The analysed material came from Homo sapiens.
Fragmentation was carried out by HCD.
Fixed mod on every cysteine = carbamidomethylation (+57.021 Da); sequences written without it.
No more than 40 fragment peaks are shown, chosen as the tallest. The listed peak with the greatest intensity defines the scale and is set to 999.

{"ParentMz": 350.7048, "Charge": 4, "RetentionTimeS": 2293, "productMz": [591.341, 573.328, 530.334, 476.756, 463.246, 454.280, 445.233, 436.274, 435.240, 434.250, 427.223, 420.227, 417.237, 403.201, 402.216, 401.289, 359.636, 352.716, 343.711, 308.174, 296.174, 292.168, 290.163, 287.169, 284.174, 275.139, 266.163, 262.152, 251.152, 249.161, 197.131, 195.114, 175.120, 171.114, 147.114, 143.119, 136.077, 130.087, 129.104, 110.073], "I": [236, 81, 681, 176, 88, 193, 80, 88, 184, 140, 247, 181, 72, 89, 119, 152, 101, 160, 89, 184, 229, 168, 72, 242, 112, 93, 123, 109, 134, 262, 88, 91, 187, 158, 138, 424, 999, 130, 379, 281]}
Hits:
- KYQLYLHGLHK (confidence 0.99)
PTMs: none
Chemical formula: C67H102N18O15
Share of listed intensity explained: 61%
Source protein: Down syndrome critical region protein 4 (DSCR4, P56555)
Species: Homo sapiens
Observed mass: 1398.790 Da
Labelled peaks:
110.073,imm(H)
129.104,y(1)-H2O
130.087,y(1)-NH3
136.077,imm(Y)
143.119,int. GL-CO
147.114,y(1)
171.114,int. GL
251.152,int. LH
266.163,y(2)-H2O
275.139,b(2)-NH3
284.174,y(2)
292.168,b(2)
296.174,y(5) 2+
308.174,int. LHG
352.716,y(6) 2+
402.216,b(3)-H2O
403.201,b(3)-NH3
420.227,b(3)
434.250,y(7) 2+
445.233,int. HGLH
454.280,y(4)
591.341,y(5)